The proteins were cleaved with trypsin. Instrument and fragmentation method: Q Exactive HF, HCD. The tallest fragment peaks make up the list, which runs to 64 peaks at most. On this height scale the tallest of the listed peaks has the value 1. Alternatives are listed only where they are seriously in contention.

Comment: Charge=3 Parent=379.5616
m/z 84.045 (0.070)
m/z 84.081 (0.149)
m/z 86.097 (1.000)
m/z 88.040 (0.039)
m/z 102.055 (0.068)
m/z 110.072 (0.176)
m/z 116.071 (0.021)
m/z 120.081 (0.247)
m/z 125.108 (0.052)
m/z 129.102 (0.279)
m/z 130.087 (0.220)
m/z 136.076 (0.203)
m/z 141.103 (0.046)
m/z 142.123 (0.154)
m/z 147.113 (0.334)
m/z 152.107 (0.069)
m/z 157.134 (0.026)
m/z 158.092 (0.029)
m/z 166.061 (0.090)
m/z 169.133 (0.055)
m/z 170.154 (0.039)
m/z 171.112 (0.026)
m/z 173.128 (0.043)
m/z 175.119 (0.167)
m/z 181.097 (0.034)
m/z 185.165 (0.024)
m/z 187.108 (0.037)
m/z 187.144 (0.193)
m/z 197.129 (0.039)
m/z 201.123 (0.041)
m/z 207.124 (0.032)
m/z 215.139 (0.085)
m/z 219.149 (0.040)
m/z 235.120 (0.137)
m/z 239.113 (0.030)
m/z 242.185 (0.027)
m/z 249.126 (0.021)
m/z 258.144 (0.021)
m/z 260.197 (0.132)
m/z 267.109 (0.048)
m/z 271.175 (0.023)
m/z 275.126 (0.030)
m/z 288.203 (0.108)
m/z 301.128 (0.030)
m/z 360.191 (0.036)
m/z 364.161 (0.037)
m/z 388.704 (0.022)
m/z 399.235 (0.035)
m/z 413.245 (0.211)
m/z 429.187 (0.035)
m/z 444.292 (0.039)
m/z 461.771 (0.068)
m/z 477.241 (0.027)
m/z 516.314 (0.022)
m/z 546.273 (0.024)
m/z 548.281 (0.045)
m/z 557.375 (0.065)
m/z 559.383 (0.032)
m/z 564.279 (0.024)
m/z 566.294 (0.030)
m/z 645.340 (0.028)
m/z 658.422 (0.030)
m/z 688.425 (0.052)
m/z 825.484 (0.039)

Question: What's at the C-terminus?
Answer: K, that is, lysine.

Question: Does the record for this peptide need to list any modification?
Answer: The answer is no.

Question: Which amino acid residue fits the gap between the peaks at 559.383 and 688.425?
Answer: The spacing of 129.042 matches glutamate (E), whose residue mass is 129.043.

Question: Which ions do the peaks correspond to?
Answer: 84.045 is immonium E-H2O, 84.081 is immonium K-NH3, 86.097 is immonium L/I, 102.055 is immonium E, 110.072 is immonium H, 129.102 is y1-H2O, 130.087 is y1-NH3, 147.113 is y1, 173.128 is LS-CO internal, 187.108 is SV internal, 187.144 is a2, 197.129 is b2-H2O, 201.123 is LS internal, 207.124 is PH-CO internal, 215.139 is b2, 235.120 is PH internal, 239.113 is HE-CO internal, 242.185 is y2-H2O, 260.197 is y2, 267.109 is HE internal, 364.161 is PHE internal, 413.245 is y7 2+, 461.771 is y8 2+, 559.383 is y5, 564.279 is PHELS internal, 688.425 is y6, 825.484 is y7

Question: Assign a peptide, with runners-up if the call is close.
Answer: LTPHELSVLK
Assignment confidence: very high, 99%

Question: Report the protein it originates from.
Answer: Alpha-2-macroglobulin RAP C-terminal domain-containing protein (5N226, G5EF26, Caenorhabditis elegans), residues 236 to 245.

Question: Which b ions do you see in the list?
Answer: b2.